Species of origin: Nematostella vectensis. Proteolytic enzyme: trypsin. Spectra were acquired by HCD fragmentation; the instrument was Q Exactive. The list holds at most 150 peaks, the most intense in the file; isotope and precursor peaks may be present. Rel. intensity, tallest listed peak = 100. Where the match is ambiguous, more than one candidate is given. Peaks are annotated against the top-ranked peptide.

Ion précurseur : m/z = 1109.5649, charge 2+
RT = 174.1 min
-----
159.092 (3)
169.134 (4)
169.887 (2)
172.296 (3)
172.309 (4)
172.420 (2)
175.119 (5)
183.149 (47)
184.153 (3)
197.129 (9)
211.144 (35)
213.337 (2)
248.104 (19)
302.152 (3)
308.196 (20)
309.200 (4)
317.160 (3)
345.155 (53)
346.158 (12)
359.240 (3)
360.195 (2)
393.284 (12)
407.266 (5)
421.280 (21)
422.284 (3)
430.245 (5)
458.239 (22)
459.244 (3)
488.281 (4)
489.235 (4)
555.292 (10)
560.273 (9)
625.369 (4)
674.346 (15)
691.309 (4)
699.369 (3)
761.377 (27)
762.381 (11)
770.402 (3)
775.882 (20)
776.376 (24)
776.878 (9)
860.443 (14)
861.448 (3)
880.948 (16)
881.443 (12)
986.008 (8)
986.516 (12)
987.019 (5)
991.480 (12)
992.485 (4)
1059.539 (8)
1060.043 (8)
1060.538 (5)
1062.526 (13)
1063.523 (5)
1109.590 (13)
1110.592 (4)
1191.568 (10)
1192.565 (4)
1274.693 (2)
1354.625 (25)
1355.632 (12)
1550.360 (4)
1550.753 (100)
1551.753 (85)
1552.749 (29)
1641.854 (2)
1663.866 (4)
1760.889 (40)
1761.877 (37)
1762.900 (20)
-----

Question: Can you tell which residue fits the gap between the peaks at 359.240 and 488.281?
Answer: Subtraction gives 129.041, which matches the residue mass of glutamate (E) (129.043).

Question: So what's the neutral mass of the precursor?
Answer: 2217.115 Da [(m/z − 1.00728) × 2].

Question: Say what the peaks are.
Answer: 175.12 (y1), 359.24 (y3), 488.28 (y4), 674.35 (y6), 761.38 (y7), 860.44 (y8), 991.48 (y9), 1062.53 (y10), 1191.57 (y11), 1354.63 (y12), 1550.75 (y14), 775.88 (y14++), 1760.89 (y16), 880.95 (y16++), 986.01 (y18++), 1059.54 (y19++), 248.10 (b2), 345.16 (b3), 458.24 (b4), 555.29 (b5), 317.16 (a3), 430.25 (a4), 169.13 (internal PV-CO), 183.15 (internal PL-CO), 197.13 (internal PV), 211.14 (internal PL), 302.15 (internal AMV), 308.20 (internal PLP), 407.27 (internal PLPV), 421.28 (internal PLPL), 489.24 (internal PVYE), 560.27 (internal PVYEA), 691.31 (internal PVYEAM), 699.37 (internal PLPVYE), 184.15 (internal PL-CO isotope), 309.20 (internal PLP isotope), 346.16 (b3 isotope), 422.28 (internal PLPL isotope), 459.24 (b4 isotope), 762.38 (y7 isotope), 861.45 (y8 isotope), 881.44 (y16++ isotope), 986.52 (y18++ isotope), 987.02 (y18++ 2nd isotope), 992.49 (y9 isotope), 1060.04 (y19++ isotope), 1060.54 (y19++ 2nd isotope), 1063.52 (y10 isotope), 1192.57 (y11 isotope), 1355.63 (y12 isotope), 1551.75 (y14 isotope), 1552.75 (y14 2nd isotope)

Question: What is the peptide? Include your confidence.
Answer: [+43.0058]-GFPLPLPVYEAMVSGEEALR
Certainty: fairly high
Runners-up: n/a

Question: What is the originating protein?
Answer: Gamma-glutamyltransferase (NEMVEDRAFT_v1g112072, A7SBB1), residues 125 to 144.

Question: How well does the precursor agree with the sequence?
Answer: By calculation the m/z is 1109.5643, which means an error of +0.6 ppm.